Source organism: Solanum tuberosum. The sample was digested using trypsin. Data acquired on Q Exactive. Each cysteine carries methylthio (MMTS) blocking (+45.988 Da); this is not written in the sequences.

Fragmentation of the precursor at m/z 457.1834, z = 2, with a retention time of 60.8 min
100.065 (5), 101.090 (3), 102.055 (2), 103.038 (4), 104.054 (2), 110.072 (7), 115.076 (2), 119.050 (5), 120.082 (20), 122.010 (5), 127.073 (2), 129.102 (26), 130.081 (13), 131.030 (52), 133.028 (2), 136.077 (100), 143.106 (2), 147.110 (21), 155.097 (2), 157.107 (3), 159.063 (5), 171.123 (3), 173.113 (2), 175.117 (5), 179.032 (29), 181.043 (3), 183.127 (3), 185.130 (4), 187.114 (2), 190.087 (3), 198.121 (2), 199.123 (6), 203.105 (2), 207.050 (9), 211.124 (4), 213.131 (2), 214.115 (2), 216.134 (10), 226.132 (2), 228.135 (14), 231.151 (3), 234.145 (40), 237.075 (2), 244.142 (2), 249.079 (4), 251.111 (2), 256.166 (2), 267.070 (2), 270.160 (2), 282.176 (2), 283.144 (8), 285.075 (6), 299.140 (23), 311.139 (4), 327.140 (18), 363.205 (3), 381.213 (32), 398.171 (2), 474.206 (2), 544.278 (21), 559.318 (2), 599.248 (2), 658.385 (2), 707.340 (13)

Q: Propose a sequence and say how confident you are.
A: {"GCYYFSK": "99%"}

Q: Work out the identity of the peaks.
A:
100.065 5 unassigned
101.090 3 unassigned
102.055 2 unassigned
103.038 4 unassigned
104.054 2 unassigned
110.072 7 unassigned
115.076 2 unassigned
119.050 5 unassigned
120.082 20 F immonium
122.010 5 unassigned
127.073 2 unassigned
129.102 26 y1-H2O
130.081 13 unassigned
131.030 52 unassigned
133.028 2 unassigned
136.077 100 Y immonium
143.106 2 unassigned
147.110 21 unassigned
155.097 2 unassigned
157.107 3 unassigned
159.063 5 unassigned
171.123 3 unassigned
173.113 2 unassigned
175.117 5 unassigned
179.032 29 a2
181.043 3 unassigned
183.127 3 unassigned
185.130 4 unassigned
187.114 2 unassigned
190.087 3 unassigned
198.121 2 unassigned
199.123 6 unassigned
203.105 2 unassigned
207.050 9 unassigned
211.124 4 unassigned
213.131 2 unassigned
214.115 2 unassigned
216.134 10 y2-H2O
226.132 2 unassigned
228.135 14 unassigned
231.151 3 unassigned
234.145 40 y2
237.075 2 unassigned
244.142 2 unassigned
249.079 4 unassigned
251.111 2 unassigned
256.166 2 unassigned
267.070 2 unassigned
270.160 2 unassigned
282.176 2 unassigned
283.144 8 YF-CO internal
285.075 6 unassigned
299.140 23 unassigned
311.139 4 YF internal
327.140 18 unassigned
363.205 3 y3-H2O
381.213 32 y3
398.171 2 YFS internal
474.206 2 YYF internal
544.278 21 y4
559.318 2 unassigned
599.248 2 unassigned
658.385 2 unassigned
707.340 13 y5

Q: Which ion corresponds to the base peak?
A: The ion Y immonium gives the peak at m/z 136.077; it corresponds to the immonium ion of tyrosine.

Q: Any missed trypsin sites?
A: No.

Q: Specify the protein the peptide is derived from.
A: Proteinase inhibitor II type A-b (J7EQ14), residues 127 to 133; number of other genes with the same peptide: 1.